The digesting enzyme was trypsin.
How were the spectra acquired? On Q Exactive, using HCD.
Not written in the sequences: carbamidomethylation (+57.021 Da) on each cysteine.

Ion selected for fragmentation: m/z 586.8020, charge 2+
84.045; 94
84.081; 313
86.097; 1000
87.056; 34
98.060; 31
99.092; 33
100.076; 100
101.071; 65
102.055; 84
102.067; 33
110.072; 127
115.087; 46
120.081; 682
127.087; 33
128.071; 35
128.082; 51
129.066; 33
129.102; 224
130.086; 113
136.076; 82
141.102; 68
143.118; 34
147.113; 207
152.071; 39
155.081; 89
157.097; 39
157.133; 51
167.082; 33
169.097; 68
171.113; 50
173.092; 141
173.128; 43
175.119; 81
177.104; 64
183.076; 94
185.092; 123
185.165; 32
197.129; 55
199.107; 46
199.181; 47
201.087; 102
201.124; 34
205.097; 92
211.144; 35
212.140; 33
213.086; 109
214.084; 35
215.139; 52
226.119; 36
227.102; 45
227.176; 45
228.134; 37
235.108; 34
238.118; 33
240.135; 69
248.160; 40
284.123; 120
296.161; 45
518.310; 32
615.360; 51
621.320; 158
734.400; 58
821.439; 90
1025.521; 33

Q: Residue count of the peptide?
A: Residue count: 11.

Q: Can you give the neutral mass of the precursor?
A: A neutral mass of 1171.589 Da follows from (m/z − 1.00728) × 2.

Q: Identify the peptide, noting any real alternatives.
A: FGFSIGSQTTK (confident)

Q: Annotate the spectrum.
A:
y1+ +K	147.11
y2+ +T	248.16
y6+	621.32
y7+ +I	734.40
y8+ +S	821.44
y10+ +GF	1025.52
b2+ +FG	205.10
y1-H2O+	129.10
y1-NH3+	130.09
a2+	177.10
int. IG-CO	143.12
int. IG	171.11
int. SI-CO	173.13
int. SI	201.12
int. FS	235.11
Imm-Q-NH3	84.05
Imm-K-NH3	84.08
Imm-L/I	86.10
Imm-Q	101.07
Imm-F	120.08

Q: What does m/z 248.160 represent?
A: You are looking at y2+ at m/z 248.160, which corresponds to the last 2 residues (TK), charge 1+.

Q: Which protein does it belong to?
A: PEST proteolytic signal-containing nuclear protein (PCNP, A0A674G9K1), residues 70 to 80.